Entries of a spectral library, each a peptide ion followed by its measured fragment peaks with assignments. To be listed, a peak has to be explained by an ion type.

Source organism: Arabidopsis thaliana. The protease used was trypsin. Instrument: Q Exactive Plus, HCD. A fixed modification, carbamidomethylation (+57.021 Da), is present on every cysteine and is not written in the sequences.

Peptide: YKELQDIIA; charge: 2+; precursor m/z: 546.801
101.071 / 1724 = imm(Q)
136.075 / 6494 = imm(Y)
201.123 / 6626 = DI-CO internal
203.138 / 7881 = y2
225.122 / 1100 = EL-H2O internal
229.117 / 1798 = DI internal
242.149 / 1512 = LQ internal
243.132 / 859 = EL internal
244.092 / 3286 = QD internal
275.138 / 658 = b2-NH3
292.164 / 4133 = b2
353.180 / 1932 = ELQ-H2O internal
357.175 / 3333 = LQD internal
371.190 / 695 = ELQ internal
380.676 / 986 = b6-NH3^2
389.191 / 2944 = b6^2
403.197 / 1633 = b3-H2O
421.207 / 3904 = b3
470.257 / 673 = LQDI internal
486.215 / 2339 = ELQD internal
534.292 / 3135 = b4
662.348 / 2009 = b5
759.361 / 1688 = b6-H2O
760.352 / 2949 = b6-NH3
777.374 / 10000 = b6
862.462 / 972 = a7
873.433 / 892 = b7-NH3
890.459 / 3301 = b7
P(correct): 99%

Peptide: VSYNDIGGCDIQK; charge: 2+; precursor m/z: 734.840
129.102 / 2612 = y1-H2O
130.086 / 1064 = y1-NH3
136.076 / 10000 = imm(Y)
147.113 / 1109 = y1
159.113 / 1295 = a2
169.097 / 1080 = b2-H2O
187.108 / 1045 = b2
202.082 / 486 = ND-CO internal
223.108 / 2433 = SY-CO internal
230.077 / 1084 = ND internal
233.092 / 508 = SY-H2O internal
242.151 / 551 = IQ internal
251.103 / 1160 = SY internal
257.160 / 1271 = y2-H2O
258.144 / 1787 = y2-NH3
275.081 / 544 = GGC internal
275.172 / 1587 = y2
278.114 / 1210 = YN internal
332.160 / 743 = b3-H2O
333.085 / 553 = GCD internal
343.158 / 724 = NDI internal
388.254 / 852 = y3
390.108 / 1837 = GGCD internal
393.139 / 2195 = YND internal
480.172 / 1309 = SYND internal
503.277 / 563 = y4
579.243 / 548 = b5
720.329 / 947 = y6
777.355 / 5142 = y7
890.434 / 1804 = y8
1005.465 / 1136 = y9
1119.502 / 433 = y10
P(correct): 99%

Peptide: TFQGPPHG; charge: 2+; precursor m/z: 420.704
101.071 / 2874 = imm(Q)
110.072 / 2544 = imm(H)
120.081 / 5151 = imm(F)
127.087 / 919 = GP-CO internal
155.081 / 1372 = GP internal
158.093 / 597 = QG-CO internal
186.087 / 319 = QG internal
195.087 / 211 = y2-H2O
204.105 / 385 = y4^2
207.124 / 264 = PH-CO internal
213.098 / 2140 = y2
221.128 / 10000 = a2
235.119 / 742 = PH internal
249.123 / 639 = b2
252.134 / 392 = GPP internal
276.135 / 321 = FQ internal
283.139 / 429 = QGP internal
292.140 / 903 = y3-H2O
310.150 / 2068 = y3
389.194 / 597 = y4-H2O
407.203 / 2405 = y4
464.224 / 1936 = y5
575.257 / 2246 = y6-NH3
P(correct): 99%

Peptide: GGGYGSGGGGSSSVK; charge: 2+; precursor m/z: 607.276
115.051 / 611 = b2
129.102 / 702 = y1-H2O
130.086 / 603 = y1-NH3
136.076 / 10000 = imm(Y)
147.113 / 869 = y1
172.071 / 838 = b3
193.097 / 3071 = GY-CO internal
221.092 / 679 = GY internal
229.093 / 525 = GGGG internal
246.182 / 457 = y2
278.114 / 315 = GGY internal
333.215 / 623 = y3
420.245 / 585 = y4
431.207 / 338 = y11-H2O^2
461.177 / 326 = b6-H2O
564.298 / 526 = y6
621.322 / 637 = y7
678.344 / 1218 = y8
735.363 / 2440 = y9
822.393 / 1885 = y10
861.403 / 637 = y11-H2O
879.418 / 3252 = y11
P(correct): 99%